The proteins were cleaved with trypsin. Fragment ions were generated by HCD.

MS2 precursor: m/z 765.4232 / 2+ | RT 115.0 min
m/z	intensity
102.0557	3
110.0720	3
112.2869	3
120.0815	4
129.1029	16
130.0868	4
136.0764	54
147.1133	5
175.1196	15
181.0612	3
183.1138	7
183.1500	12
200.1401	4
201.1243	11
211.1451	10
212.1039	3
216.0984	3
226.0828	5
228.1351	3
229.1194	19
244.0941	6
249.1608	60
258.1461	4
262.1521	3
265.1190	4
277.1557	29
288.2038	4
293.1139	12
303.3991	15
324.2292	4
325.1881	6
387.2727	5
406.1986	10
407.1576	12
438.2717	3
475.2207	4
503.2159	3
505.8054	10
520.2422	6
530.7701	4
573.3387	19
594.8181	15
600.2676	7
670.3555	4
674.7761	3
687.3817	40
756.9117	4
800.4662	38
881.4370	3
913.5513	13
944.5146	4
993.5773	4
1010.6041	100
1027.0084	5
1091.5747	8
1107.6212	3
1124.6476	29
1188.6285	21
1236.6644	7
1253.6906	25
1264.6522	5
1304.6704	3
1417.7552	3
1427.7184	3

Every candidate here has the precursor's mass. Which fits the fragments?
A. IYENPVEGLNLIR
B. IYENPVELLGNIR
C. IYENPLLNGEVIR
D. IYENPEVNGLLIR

Best fit: C
Count the b and y ions that match: 10 for A, 10 for B, 14 for C and 10 for D.

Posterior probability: 0.99
Assigned peaks: 102.0557 imm. E, 136.0764 imm. Y, 175.1196 y1+, 183.1500 int PL-CO, 200.1401 int LN-CO, 201.1243 int EV-CO, 211.1451 int PL, 212.1039 int NP, 216.0984 int EN-CO, 226.0828 int EN-H2O, 228.1351 int LN, 229.1194 int EV, 244.0941 int EN, 249.1608 a2+, 265.1190 int YE-CO, 277.1557 b2+, 288.2038 y2+, 293.1139 int YE, 324.2292 int PLL, 325.1881 int NPL, 387.2727 y3+, 406.1986 b3+, 407.1576 int YEN, 438.2717 int NPLL, 503.2159 b4-NH3+, 505.8054 y9++, 520.2422 b4+, 573.3387 y5+, 600.2676 b5-NH3+, 670.3555 y6-NH3+, 687.3817 y6+, 756.9117 prec-NH3++, 800.4662 y7+, 913.5513 y8+, 993.5773 y9-NH3+, 1010.6041 y9+, 1107.6212 y10-NH3+, 1124.6476 y10+, 1236.6644 y11-NH3+, 1253.6906 y11+